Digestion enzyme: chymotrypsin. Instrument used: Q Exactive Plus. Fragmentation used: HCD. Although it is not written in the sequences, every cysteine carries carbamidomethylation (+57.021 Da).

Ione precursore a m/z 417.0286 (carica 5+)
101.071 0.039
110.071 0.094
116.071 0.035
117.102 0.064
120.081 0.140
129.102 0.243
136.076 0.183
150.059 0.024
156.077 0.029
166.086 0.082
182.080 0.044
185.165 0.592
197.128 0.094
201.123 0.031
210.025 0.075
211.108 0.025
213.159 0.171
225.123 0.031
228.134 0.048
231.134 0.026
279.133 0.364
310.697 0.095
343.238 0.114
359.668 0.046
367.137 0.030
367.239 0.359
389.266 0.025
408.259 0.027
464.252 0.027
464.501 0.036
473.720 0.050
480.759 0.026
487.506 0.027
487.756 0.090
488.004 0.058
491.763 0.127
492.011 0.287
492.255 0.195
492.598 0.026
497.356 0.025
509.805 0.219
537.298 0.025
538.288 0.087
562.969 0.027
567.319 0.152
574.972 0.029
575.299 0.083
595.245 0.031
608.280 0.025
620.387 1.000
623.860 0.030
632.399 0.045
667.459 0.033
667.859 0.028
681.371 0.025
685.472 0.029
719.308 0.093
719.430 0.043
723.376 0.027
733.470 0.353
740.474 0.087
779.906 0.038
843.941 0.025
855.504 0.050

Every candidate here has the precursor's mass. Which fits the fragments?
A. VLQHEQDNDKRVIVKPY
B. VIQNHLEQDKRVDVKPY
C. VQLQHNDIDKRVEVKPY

Candidate C.

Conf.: 99%
Peak assignments:
182.080  y1
279.133  y2
509.805  y8^2+
567.319  y9^2+
623.860  y10^2+
681.371  y11^2+
492.598  y12^3+
538.288  y13^3+
228.134  b2
211.108  b2-NH3
779.906  b13-NH3^2+
101.071  imm(Q)
110.071  imm(H)
136.076  imm(Y)